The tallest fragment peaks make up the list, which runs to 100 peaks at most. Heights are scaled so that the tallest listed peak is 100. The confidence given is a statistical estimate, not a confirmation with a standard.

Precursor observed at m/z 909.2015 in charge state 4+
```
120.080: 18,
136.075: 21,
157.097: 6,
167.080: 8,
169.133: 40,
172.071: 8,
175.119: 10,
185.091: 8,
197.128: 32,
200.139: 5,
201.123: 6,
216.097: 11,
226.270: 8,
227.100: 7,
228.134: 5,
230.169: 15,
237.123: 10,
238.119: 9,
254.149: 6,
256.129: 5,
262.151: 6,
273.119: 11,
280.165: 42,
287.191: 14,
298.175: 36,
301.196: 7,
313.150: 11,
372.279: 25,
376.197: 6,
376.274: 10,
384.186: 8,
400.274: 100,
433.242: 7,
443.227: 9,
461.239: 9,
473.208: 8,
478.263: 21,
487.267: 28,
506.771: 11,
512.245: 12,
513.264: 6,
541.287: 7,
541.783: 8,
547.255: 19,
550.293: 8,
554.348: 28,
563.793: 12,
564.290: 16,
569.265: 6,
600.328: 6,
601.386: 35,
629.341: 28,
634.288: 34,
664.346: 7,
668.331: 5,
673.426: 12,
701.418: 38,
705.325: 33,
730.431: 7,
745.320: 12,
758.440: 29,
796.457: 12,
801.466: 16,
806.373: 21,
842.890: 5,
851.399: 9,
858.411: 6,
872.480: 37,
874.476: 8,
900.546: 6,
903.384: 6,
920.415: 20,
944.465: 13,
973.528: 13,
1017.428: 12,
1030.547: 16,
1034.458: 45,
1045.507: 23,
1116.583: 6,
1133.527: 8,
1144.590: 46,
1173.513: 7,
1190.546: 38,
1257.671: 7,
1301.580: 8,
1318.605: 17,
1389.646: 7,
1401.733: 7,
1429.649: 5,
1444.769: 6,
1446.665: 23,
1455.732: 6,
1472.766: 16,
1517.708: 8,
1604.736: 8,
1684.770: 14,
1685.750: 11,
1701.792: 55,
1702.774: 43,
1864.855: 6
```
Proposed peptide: (tmt)-GIPGFGNTGNISGAPVTYPSAGAQGVNNTASGNNSR - high
Formula: C150[13C]4H242N47[15N]O54; Calculated mass: 3632.7771 Da; Precursor error: -0.0 ppm; Matched intensity: 73%; Bond coverage: 30 of 35; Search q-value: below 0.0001; Protein: ATP-dependent RNA helicase DDX42 (DDX42, Q86XP3); Species: Homo sapiens; Order not shown by the fragments: P3-G4, S12-G13, P15-T17, G32-N33
Peak annotations: Imm-F (120.080), Imm-Y (136.075), int GV (157.097), int PS-H2O (167.080), int PV-CO (169.133), int GN (172.071), y1 (175.119), int PS (185.091), int PV (197.128), int NI-CO (200.139), int IS (201.123), int NT (216.097), int NI (228.134), intact tag (230.169), int PSA-H2O (238.119), int PSA (256.129), y2 (262.151), int GNT (273.119), int PVT-H2O (280.165), b1 (287.191), int PVT (298.175), int SGAP (313.150), a2 (372.279), y3 (376.197), int PSAGA (384.186), b2 (400.274), int PVTY (461.239), y4-NH3 (473.208), int PSAGAQ (512.245), y5 (547.255), b4 (554.348), y6 (634.288), a5 (673.426), b5 (701.418), y7 (705.325), b6 (758.440), y8 (806.373), y18-NH3(2+) (842.890), y18(2+) (851.399), b7 (872.480), y9-NH3 (903.384), y9 (920.415), b8 (973.528), y10-NH3 (1017.428), b9 (1030.547), y10 (1034.458), y11 (1133.527), b10 (1144.590), y12-NH3 (1173.513), y12 (1190.546), b11 (1257.671), y13-NH3 (1301.580), y13 (1318.605), y14 (1389.646), b13 (1401.733), y15-NH3 (1429.649), a14 (1444.769), y15 (1446.665), b14-NH3 (1455.732), b14 (1472.766), y16 (1517.708), y17 (1604.736), y18-NH3 (1684.770), y18 (1701.792), y19 (1864.855)

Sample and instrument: The sample analysed here came from Homo sapiens. The sample: strain: SaOS-2; material: osteosarcoma cells; tmt mix: MST4 overexpression and empty vector control, three replicates each. Protein cleavage by trypsin. For these measurements the instrument was Orbitrap Fusion and fragmentation was done by HCD.